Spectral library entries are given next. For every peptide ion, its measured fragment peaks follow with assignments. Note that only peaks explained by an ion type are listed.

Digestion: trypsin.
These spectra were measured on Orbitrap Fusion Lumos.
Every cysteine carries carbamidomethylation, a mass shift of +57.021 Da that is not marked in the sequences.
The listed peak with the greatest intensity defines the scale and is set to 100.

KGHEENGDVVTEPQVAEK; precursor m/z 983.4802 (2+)
| 110.07 | 14 | = immonium H
| 129.10 | 15 | = y(1)-H2O
| 130.09 | 9 | = y(1)-NH3
| 147.11 | 14 | = y(1)
| 195.09 | 7 | = internal-GH
| 198.12 | 6 | = internal-PQ-CO
| 226.12 | 56 | = internal-PQ
| 258.14 | 19 | = y(2)-H2O
| 267.11 | 9 | = internal-HE
| 276.15 | 12 | = y(2)
| 305.17 | 6 | = b(3)-H2O
| 323.18 | 11 | = b(3)
| 324.13 | 6 | = internal-GHE
| 325.19 | 34 | = internal-PQV
| 347.19 | 41 | = y(3)
| 396.22 | 16 | = internal-PQVA
| 446.26 | 32 | = y(4)
| 452.23 | 14 | = b(4)
| 525.27 | 15 | = internal-PQVAE
| 533.25 | 4 | = b(10) 2+
| 557.29 | 4 | = y(5)-NH3
| 581.26 | 13 | = b(5)
| 636.33 | 6 | = y(12) 2+
| 671.37 | 100 | = y(6)
| 695.31 | 10 | = b(6)
| 800.41 | 6 | = y(7)
| 850.34 | 12 | = b(8)-NH3
| 867.36 | 32 | = b(8)
| 901.46 | 23 | = y(8)
| 948.42 | 5 | = b(9)-H2O
| 949.41 | 10 | = b(9)-NH3
| 966.43 | 59 | = b(9)
| 974.98 | 7 | = p-NH3 2+
| 1000.52 | 12 | = y(9)
| 1037.49 | 8 | = a(10)
| 1048.47 | 4 | = b(10)-NH3
| 1065.49 | 49 | = b(10)
| 1148.53 | 15 | = b(11)-H2O
| 1166.53 | 17 | = b(11)
| 1267.59 | 8 | = a(12)
| 1271.63 | 9 | = y(12)
| 1277.57 | 37 | = b(12)-H2O
| 1295.58 | 84 | = b(12)
| 1520.68 | 17 | = b(14)
| 1780.83 | 18 | = y(16)
| 1965.95 | 90 | = p
Reliability: near certain

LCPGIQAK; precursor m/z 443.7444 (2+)
| 101.07 | 1 | = immonium Q
| 129.10 | 5 | = y(1)-H2O
| 130.09 | 2 | = y(1)-NH3
| 133.04 | 5 | = immonium C(cam)
| 147.11 | 4 | = y(1)
| 155.08 | 7 | = internal-PG
| 200.10 | 2 | = internal-QA
| 218.15 | 2 | = y(2)
| 242.15 | 2 | = internal-IQ
| 246.13 | 11 | = a(2)
| 268.16 | 11 | = internal-PGI
| 274.12 | 14 | = b(2)
| 299.17 | 2 | = internal-GIQ
| 328.20 | 7 | = y(3)-H2O
| 329.18 | 10 | = y(3)-NH3
| 346.21 | 9 | = y(3)
| 396.22 | 17 | = internal-PGIQ
| 459.29 | 4 | = y(4)
| 467.26 | 11 | = internal-PGIQA
| 516.31 | 12 | = y(5)
| 613.36 | 100 | = y(6)
| 773.40 | 6 | = y(7)
Reliability: near certain

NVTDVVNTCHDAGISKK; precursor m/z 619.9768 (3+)
| 110.07 | 8 | = immonium H
| 129.10 | 56 | = y(1)-H2O
| 130.09 | 11 | = y(1)-NH3
| 147.11 | 16 | = y(1)
| 186.12 | 100 | = a(2)
| 187.11 | 5 | = internal-DV-CO
| 214.12 | 27 | = b(2)
| 215.10 | 5 | = internal-DV
| 216.13 | 16 | = internal-SK
| 217.08 | 16 | = internal-TD
| 275.21 | 5 | = y(2)
| 298.14 | 7 | = b(3)-NH3
| 315.17 | 5 | = b(3)
| 316.15 | 33 | = internal-VTD
| 362.24 | 10 | = y(3)
| 415.22 | 9 | = internal-VTDV
| 430.19 | 8 | = b(4)
| 529.26 | 6 | = b(5)
| 603.38 | 12 | = y(6)
| 718.41 | 7 | = y(7)
| 813.90 | 5 | = y(15)-H2O 2+
| 1015.49 | 14 | = y(9)
| 1116.54 | 12 | = y(10)
| 1230.59 | 42 | = y(11)
| 1329.65 | 33 | = y(12)
| 1428.72 | 18 | = y(13)
| 1543.75 | 14 | = y(14)
| 1627.78 | 11 | = y(15)-NH3
| 1644.80 | 55 | = y(15)
Reliability: near certain

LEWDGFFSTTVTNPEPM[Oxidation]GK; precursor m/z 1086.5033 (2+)
| 120.08 | 14 | = immonium F
| 159.09 | 42 | = immonium W
| 204.13 | 5 | = y(2)
| 215.14 | 14 | = a(2)
| 243.13 | 21 | = b(2)
| 302.11 | 13 | = internal-PM[Oxidation]G
| 320.12 | 21 | = internal-DGF
| 352.16 | 6 | = internal-GFF
| 359.13 | 9 | = internal-WDG
| 384.22 | 56 | = y(4)-CH4SO
| 430.21 | 13 | = y(4)-H2O
| 439.20 | 6 | = internal-GFFS
| 448.22 | 100 | = y(4)
| 544.24 | 9 | = b(4)
| 610.32 | 31 | = y(6)-CH4SO
| 674.31 | 60 | = y(6)
| 724.36 | 9 | = y(7)-CH4SO
| 748.33 | 4 | = b(6)
| 788.36 | 10 | = y(7)
| 825.41 | 16 | = y(8)-CH4SO
| 889.41 | 12 | = y(8)
| 1025.52 | 5 | = y(10)-CH4SO
| 1089.52 | 8 | = y(10)
| 1213.61 | 15 | = y(12)-CH4SO
| 1277.60 | 11 | = y(12)
| 1564.76 | 5 | = y(15)-CH4SO
Reliability: near certain

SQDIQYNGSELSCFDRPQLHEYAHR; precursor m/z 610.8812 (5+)
| 101.07 | 5 | = immonium Q
| 102.05 | 6 | = immonium E
| 110.07 | 17 | = immonium H
| 120.08 | 6 | = immonium F
| 133.04 | 10 | = immonium C(cam)
| 136.08 | 50 | = immonium Y
| 175.12 | 20 | = y(1)
| 216.10 | 17 | = b(2)
| 314.10 | 6 | = b(3)-NH3
| 331.12 | 33 | = b(3)
| 357.18 | 6 | = internal-QDI
| 416.21 | 9 | = a(4)
| 444.21 | 14 | = b(4)
| 516.25 | 7 | = internal-FDRP
| 546.28 | 18 | = y(4)
| 605.94 | 6 | = y(14) 3+
| 675.32 | 17 | = y(5)
| 812.38 | 10 | = y(6)
| 899.90 | 5 | = y(14)-NH3 2+
| 964.97 | 11 | = y(15) 2+
| 1306.67 | 30 | = y(10)
| 1421.70 | 8 | = y(11)
| 1568.77 | 32 | = y(12)
| 1728.80 | 36 | = y(13)
| 1815.83 | 100 | = y(14)
| 1911.90 | 6 | = y(15)-NH3
| 2039.93 | 6 | = y(16)-H2O
Reliability: near certain

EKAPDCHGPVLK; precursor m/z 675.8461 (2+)
| 110.07 | 9 | = immonium H
| 129.10 | 35 | = y(1)-H2O
| 130.09 | 5 | = y(1)-NH3
| 147.11 | 12 | = y(1)
| 240.13 | 29 | = b(2)-H2O
| 254.15 | 2 | = internal-GPV
| 258.14 | 9 | = b(2)
| 260.20 | 12 | = y(2)
| 298.10 | 2 | = internal-CH
| 311.17 | 13 | = b(3)-H2O
| 329.18 | 32 | = b(3)
| 405.71 | 2 | = y(7) 2+
| 439.18 | 2 | = b(8)-H2O 2+
| 456.32 | 6 | = y(4)
| 463.23 | 2 | = y(8) 2+
| 510.18 | 3 | = internal-PDCH
| 513.34 | 16 | = y(5)
| 546.25 | 2 | = b(10) 2+
| 567.19 | 4 | = internal-PDCHG
| 650.39 | 6 | = y(6)
| 810.43 | 15 | = y(7)
| 820.34 | 2 | = b(7)-H2O
| 838.35 | 1 | = b(7)
| 925.45 | 9 | = y(8)
| 1004.50 | 2 | = y(9)-H2O
| 1022.51 | 100 | = y(9)
| 1073.49 | 8 | = b(10)-H2O
| 1075.53 | 2 | = y(10)-H2O
| 1093.54 | 51 | = y(10)
| 1186.56 | 3 | = b(11)-H2O
| 1204.59 | 2 | = b(11)
| 1221.64 | 4 | = y(11)
Reliability: near certain